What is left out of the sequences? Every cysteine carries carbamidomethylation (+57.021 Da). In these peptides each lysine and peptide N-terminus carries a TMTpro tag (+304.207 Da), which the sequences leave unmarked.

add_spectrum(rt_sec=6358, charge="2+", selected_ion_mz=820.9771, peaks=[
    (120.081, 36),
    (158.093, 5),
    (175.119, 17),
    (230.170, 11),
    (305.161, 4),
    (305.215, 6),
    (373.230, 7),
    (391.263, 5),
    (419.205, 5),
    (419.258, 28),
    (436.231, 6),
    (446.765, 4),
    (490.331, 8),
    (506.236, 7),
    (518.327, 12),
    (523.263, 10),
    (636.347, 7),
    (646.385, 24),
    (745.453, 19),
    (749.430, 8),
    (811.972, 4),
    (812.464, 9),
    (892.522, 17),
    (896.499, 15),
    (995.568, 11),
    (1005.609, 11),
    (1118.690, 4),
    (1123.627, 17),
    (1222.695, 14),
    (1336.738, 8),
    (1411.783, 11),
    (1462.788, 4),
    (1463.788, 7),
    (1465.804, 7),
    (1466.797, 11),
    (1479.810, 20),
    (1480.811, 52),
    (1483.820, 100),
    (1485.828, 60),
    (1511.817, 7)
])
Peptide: NVQVFLISGGFR [confident]
Modified residues: only the fixed ones | Molecular formula: C70[13C]7H122N18[15N]2O19 | Mass error: +1.6 ppm | Cleavages seen: 9 of 11 | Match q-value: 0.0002 | Precursor neutral mass: 1639.940 Da
Marked peaks:
* 175.12 = y1+ +R
* 436.23 = y4+ +GGF
* 523.26 = y5+ +S
* 636.35 = y6+ +I
* 749.43 = y7+ +L
* 896.50 = y8+ +F
* 995.57 = y9+ +V
* 1123.63 = y10+ +Q
* 1222.70 = y11+ +V
* 419.26 = b1+ +N
* 518.33 = b2+ +V
* 646.39 = b3+ +Q
* 745.45 = b4+ +V
* 892.52 = b5+ +F
* 1005.61 = b6+ +L
* 1118.69 = b7+ +I
* 158.09 = y1-NH3+
* 305.16 = y2-NH3+
* 419.21 = y4-NH3+
* 506.24 = y5-NH3+
* 391.26 = a1+
* 490.33 = a2+
* 811.97 = precursor-H2O++
* 812.46 = precursor-NH3++
* 120.08 = F immonium
* 305.22 = intact tag

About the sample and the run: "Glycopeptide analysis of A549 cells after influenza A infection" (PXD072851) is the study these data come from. The digest was prepared with trypsin. Fragmentation type: HCD.